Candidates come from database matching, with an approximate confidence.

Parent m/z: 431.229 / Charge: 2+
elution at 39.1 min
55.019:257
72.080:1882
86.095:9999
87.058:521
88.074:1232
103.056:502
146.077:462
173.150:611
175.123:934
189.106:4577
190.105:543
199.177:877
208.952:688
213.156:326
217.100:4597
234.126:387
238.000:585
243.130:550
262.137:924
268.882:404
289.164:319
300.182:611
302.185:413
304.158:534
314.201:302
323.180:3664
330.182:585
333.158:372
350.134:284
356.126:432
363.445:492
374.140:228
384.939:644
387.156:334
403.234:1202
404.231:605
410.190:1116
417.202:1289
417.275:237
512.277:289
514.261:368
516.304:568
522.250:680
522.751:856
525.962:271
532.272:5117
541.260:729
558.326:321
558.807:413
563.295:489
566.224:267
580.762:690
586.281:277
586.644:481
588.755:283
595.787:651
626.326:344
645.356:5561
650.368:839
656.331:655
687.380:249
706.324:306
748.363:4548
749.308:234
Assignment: LCLEVER, probability 95%
Mods: none
Chemical formula: C36H64N10O12S
Bond coverage: 5 of 6
Stretches of unproven order: E6-R7
Matched peaks: Imm-L/I = 86.095, y5 = 645.356, y4 = 532.272, b2 = 217.100, a2 = 189.106, y6 = 748.363, y5^2+ = 323.180, Imm-V = 72.080, y3 = 403.234, b3 = 330.182, y2 = 304.158, a3 = 302.185, y4-H2O = 514.261

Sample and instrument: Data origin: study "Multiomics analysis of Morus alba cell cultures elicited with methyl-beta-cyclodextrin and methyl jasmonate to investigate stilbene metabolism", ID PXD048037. Material from Morus alba was analysed. Experimental condition: material: suspension culture cells; extract: total protein, phenol extraction, tryptic digest. Cleavage enzyme: trypsin. The peptide ions were fragmented by CID; the mass spectrometer was 6550 iFunnel Q-TOF LC/MS.